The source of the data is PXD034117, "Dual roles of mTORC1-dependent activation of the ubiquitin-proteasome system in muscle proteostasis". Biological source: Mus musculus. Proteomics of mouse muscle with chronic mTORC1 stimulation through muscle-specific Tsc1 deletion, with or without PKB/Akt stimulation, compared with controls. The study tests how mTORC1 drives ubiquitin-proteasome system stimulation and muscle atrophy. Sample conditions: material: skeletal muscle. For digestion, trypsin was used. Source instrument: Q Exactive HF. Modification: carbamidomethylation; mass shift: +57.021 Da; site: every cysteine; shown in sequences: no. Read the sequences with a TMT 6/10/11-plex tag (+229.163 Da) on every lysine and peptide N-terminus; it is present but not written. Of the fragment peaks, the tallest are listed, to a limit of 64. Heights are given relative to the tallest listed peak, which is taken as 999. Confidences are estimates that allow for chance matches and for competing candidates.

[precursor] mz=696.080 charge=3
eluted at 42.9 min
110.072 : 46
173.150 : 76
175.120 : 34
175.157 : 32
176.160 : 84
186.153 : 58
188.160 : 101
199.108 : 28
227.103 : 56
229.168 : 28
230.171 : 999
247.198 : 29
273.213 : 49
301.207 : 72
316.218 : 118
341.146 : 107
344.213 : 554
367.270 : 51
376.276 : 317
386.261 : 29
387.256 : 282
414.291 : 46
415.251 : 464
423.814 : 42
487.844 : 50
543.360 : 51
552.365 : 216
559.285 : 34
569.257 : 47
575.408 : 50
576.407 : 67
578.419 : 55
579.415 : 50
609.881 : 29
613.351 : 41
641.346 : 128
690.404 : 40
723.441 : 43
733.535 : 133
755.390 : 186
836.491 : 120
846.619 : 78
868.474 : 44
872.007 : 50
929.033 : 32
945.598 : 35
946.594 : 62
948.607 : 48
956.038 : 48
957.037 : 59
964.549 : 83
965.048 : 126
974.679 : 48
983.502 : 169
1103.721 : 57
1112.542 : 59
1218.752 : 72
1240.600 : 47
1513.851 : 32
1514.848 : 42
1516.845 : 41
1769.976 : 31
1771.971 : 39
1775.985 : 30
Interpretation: NAPENLDEQIKK
ID confidence: near certain
Formula: C83[13C]12H159N20[15N]3O28; Matched intensity: 74%; Cleavages seen: 10 of 11; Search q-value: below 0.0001; Protein: Complex I assembly factor ACAD9, mitochondrial (Acad9, Q8JZN5); Position in protein: 593-604; Protein's organism: Mus musculus; Observed mass: 2085.218 Da; Residues whose order the peaks leave open: P3-E4
Interpreted peaks: 199.108 = int PE-CO, 227.103 = int PE, 230.171 = cleaved tag, 316.218 = a1, 341.146 = int PEN, 344.213 = b1, 367.270 = y2++, 376.276 = y1, 387.256 = a2, 415.251 = b2, 423.814 = y3++, 487.844 = y4++, 543.360 = y5-H2O++, 552.365 = y5++, 569.257 = int PENLD, 609.881 = y6++, 613.351 = a4, 641.346 = b4, 690.404 = precursor-NH3+++, 723.441 = y8++, 733.535 = y2, 755.390 = b5, 836.491 = y10++, 846.619 = y3, 868.474 = b6, 872.007 = y11++, 974.679 = y4, 983.502 = b7, 1103.721 = y5, 1112.542 = b8, 1218.752 = y6, 1240.600 = b9